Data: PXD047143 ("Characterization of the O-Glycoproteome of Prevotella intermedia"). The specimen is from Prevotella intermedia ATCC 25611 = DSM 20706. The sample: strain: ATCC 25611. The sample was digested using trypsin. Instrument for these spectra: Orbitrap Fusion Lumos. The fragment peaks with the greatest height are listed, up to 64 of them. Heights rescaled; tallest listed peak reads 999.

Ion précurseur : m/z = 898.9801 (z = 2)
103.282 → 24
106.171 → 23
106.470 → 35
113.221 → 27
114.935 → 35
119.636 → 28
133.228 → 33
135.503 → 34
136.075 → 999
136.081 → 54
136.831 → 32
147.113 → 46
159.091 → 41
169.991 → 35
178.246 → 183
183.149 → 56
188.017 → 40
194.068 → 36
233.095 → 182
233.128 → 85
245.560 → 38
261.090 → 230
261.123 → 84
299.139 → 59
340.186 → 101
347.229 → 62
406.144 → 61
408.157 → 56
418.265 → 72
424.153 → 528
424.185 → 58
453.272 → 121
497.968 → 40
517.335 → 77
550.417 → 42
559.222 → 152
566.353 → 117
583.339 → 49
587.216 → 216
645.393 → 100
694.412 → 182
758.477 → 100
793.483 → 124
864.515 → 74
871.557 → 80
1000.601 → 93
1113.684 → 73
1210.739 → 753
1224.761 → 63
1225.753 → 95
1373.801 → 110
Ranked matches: {"M[Oxidation]P[Oxidation]YYPIELLQVATVK": "45%", "M[Oxidation]P[Oxidation]YYPLELLQVATVK": "45%"}
Leucine and isoleucine cannot be told apart here.
Precursor neutral mass: 1795.946 Da
Fragment assignments for the first candidate:
103.282 → 24 unassigned
106.171 → 23 unassigned
106.470 → 35 unassigned
113.221 → 27 unassigned
114.935 → 35 unassigned
119.636 → 28 unassigned
133.228 → 33 unassigned
135.503 → 34 unassigned
136.075 → 999 immonium Y
136.081 → 54 unassigned
136.831 → 32 unassigned
147.113 → 46 y1
159.091 → 41 unassigned
169.991 → 35 unassigned
178.246 → 183 unassigned
183.149 → 56 unassigned
188.017 → 40 unassigned
194.068 → 36 unassigned
233.095 → 182 a2
233.128 → 85 int(YP-CO)
245.560 → 38 unassigned
261.090 → 230 b2
261.123 → 84 int(YP)
299.139 → 59 unassigned
340.186 → 101 int(PIE)
347.229 → 62 y3
406.144 → 61 b3-H2O
408.157 → 56 unassigned
418.265 → 72 y4
424.153 → 528 b3
424.185 → 58 int(YYP)
453.272 → 121 int(PIEL)
497.968 → 40 unassigned
517.335 → 77 y5
550.417 → 42 unassigned
559.222 → 152 a4
566.353 → 117 int(PIELL)
583.339 → 49 unassigned
587.216 → 216 b4
645.393 → 100 y6
694.412 → 182 int(PIELLQ)
758.477 → 100 y7
793.483 → 124 unassigned
864.515 → 74 unassigned
871.557 → 80 y8
1000.601 → 93 y9
1113.684 → 73 y10
1210.739 → 753 y11
1224.761 → 63 unassigned
1225.753 → 95 unassigned
1373.801 → 110 y12